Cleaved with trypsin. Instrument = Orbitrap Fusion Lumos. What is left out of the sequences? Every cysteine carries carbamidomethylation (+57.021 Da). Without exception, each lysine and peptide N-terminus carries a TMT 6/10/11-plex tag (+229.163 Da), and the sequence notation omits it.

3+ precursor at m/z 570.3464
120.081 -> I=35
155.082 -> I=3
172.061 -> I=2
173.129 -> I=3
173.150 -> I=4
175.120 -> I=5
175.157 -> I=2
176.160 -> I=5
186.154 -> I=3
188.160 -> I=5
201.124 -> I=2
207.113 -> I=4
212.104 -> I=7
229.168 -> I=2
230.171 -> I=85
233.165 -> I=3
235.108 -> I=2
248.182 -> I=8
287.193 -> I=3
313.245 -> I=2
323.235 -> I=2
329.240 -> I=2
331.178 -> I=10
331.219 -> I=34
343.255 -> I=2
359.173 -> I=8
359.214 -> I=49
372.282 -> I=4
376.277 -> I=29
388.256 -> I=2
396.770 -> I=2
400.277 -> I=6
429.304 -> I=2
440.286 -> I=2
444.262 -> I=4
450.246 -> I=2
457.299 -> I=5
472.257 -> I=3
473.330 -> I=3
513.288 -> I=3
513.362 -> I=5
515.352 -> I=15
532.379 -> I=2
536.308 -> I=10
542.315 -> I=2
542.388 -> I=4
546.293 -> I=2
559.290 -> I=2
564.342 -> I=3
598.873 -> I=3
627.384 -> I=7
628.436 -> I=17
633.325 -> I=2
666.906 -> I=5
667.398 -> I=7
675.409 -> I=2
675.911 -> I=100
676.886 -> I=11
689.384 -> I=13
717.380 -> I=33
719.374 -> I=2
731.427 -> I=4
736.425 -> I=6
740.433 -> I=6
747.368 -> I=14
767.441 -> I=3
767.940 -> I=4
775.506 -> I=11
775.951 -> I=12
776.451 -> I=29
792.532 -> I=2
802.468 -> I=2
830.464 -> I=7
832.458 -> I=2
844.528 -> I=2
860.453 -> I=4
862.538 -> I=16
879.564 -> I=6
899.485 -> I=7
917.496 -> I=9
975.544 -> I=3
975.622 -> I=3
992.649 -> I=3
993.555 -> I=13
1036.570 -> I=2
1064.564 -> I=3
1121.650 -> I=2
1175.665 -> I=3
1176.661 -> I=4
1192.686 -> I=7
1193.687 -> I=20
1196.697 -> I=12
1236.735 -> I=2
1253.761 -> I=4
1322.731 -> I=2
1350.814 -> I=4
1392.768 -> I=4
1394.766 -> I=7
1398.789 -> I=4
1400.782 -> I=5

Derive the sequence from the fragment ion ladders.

Precursor m/z 570.3464 at 3+ works out to 1708.017 Da neutral mass.

y series (read from the C-terminus; start 19.018, water plus a proton):
y1 376.277: +357.259 = K(+229.16)
y2 532.379: +156.102 = R
y4 792.532: +260.153 = possibly F + L/I
y5 879.564: +87.032 = S
y6 992.649: +113.085 = L/I
y 1253.761: +261.112 = possibly F + N
y 1350.814: +97.053 = P
MH+ minus the last y ion: 358.21 = E with the terminal +229.16

b ions in order from the N-terminus, measured from a proton (1.007):
b1 359.214: +358.207 = E with the terminal +229.16
b3 513.288: +154.074 = possibly G + P
b5 717.380: +204.092 = possibly F + G
b6 830.464: +113.084 = L/I
b7 917.496: +87.032 = S
b8 1064.564: +147.068 = F
Between the last b ion and the whole peptide (MH+ - H2O): 626.45 = a gap that this step does not resolve

The complement of y 1253.761 lies 57.02 from b 513.288: G
The complement of y 532.379 lies 113.09 from b 1064.564: L/I

Reading, N- to C-terminus: EPG<gap 204.092>LSFLRK (unresolved stretches are given as masses). Leu and Ile weigh the same, so both are written L.

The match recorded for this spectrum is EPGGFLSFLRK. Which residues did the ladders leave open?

GF weighs 204.090, for the gap of 204.092.
The peptide's calculated mass is 1708.008 Da.

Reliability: 0.99
Fragment ions: 120.08 imm. F, 155.08 int. PG, 173.13 int. LS-CO, 201.12 int. LS, 207.11 int. SF-CO, 212.10 int. PGG, 230.17 intact tag, 235.11 int. SF, 323.24 y3^2, 331.22 a1, 359.17 int. PGGF, 359.21 b1, 376.28 y1, 388.26 y4-NH3^2, 396.77 y4^2, 440.29 y5^2, 472.26 int. PGGFL, 513.29 b3, 515.35 y2-NH3, 532.38 y2, 559.29 int. PGGFLS, 564.34 prec-H2O^3, 598.87 y8^2, 627.38 y9^2, 628.44 y3-NH3, 666.91 y10-H2O^2, 667.40 y10-NH3^2, 675.91 y10^2, 689.38 a5, 717.38 b5, 775.51 y4-NH3, 792.53 y4, 802.47 a6, 830.46 b6, 862.54 y5-NH3, 879.56 y5, 899.49 b7-H2O, 917.50 b7, 975.62 y6-NH3, 992.65 y6, 1036.57 a8, 1064.56 b8, 1236.74 y9-NH3, 1253.76 y9, 1350.81 y10